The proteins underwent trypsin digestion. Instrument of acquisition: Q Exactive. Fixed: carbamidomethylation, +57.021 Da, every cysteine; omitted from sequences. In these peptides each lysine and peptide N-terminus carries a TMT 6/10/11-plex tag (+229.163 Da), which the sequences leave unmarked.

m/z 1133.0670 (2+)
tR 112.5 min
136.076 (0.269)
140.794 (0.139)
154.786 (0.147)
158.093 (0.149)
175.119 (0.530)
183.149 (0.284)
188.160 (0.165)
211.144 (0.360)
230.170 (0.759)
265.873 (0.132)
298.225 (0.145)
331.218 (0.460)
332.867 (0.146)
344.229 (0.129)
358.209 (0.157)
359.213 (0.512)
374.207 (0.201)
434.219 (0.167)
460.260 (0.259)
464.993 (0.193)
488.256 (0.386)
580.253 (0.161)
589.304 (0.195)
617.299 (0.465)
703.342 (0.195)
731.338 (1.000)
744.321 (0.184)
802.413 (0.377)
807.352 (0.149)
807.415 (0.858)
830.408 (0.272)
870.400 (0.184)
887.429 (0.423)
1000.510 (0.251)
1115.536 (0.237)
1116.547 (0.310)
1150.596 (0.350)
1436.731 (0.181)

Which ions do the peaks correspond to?
immonium Y (136.076); y1-NH3+ (158.093); y1+ (175.119); int. PL-CO (183.149); int. PL (211.144); tag ion (230.170); a1+ (331.218); b1+ (359.213); int. PLY (374.207); y3+ (434.219); a2+ (460.260); b2+ (488.256); y4-NH3+ (580.253); a3+ (589.304); b3+ (617.299); a4+ (703.342); b4+ (731.338); a5+ (802.413); y6+ (807.415); b5+ (830.408); b6-NH3+ (870.400); b6+ (887.429); b7+ (1000.510); b8+ (1115.536); b8+ M+1 (1116.547); y9+ (1150.596)

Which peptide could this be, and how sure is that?
EEENVGIDITEPLYMQR (high, 99%)

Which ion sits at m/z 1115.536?
For m/z 1115.536, the assignment is b8+: the first 8 residues (EEENVGID), charge 1+.

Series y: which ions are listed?
y1, y3, y6 and y9.

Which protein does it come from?
DNA replication licensing factor MCM4 (MCM4, P33991), residues 180 to 196.

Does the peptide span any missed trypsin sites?
No missed sites.